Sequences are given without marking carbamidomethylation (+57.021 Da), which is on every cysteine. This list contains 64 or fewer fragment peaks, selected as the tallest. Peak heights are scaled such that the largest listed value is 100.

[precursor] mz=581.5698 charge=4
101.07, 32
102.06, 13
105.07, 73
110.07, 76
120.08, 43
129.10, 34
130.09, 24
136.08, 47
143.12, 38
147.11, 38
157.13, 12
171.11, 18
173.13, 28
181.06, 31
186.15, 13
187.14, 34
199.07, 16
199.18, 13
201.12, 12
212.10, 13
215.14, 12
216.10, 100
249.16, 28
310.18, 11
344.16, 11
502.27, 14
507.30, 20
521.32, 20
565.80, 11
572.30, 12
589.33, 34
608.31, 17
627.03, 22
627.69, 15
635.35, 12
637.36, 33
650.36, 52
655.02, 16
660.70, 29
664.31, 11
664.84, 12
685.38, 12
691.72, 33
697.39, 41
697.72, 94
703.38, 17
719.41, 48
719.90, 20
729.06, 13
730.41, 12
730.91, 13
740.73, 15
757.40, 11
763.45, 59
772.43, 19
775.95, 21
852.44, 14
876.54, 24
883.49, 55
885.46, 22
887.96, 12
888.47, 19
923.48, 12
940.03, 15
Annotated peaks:
- b2, 216.10
- immonium H, 110.07
- y6, 763.45
- y15 2+, 883.49
- y5, 650.36
- y12 2+, 719.41
- immonium F, 120.08
- y1, 147.11
- y1-H2O, 129.10
- y15 3+, 589.33
- int TI-CO, 187.14
- immonium Q, 101.07
- y17 3+, 660.70
- int IS-CO, 173.13
- y7, 876.54
- y1-NH3, 130.09
- y16 3+, 627.03
- y13 2+, 775.95
- y8 2+, 507.30
- y4, 521.32
- y18 3+, 703.38
- b2-NH3, 199.07
- y16 2+, 940.03
- immonium E, 102.06
- int TI, 215.14
- int IS, 201.12
- b3, 344.16
Best hit: SQQTISQLHSTVHLIEFARK, secure
PTMs: none | Formula: C102H167N31O31 | Calculated monoisotopic mass: 2322.2444 Da | Error: +2.4 ppm | Share of listed intensity explained: 52% | Backbone bonds with an ion: 12 of 19 | Protein's organism: Homo sapiens | Observed mass: 2322.250 Da | Stretches of unproven order: S1-Q2, S6-Q7, H9-V12, F17-R19

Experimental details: The biological source of the sample is Homo sapiens. Sample details: method: Q Exactive, LC-MS/MS. The enzyme used for digestion was trypsin. How were the ions fragmented? By HCD.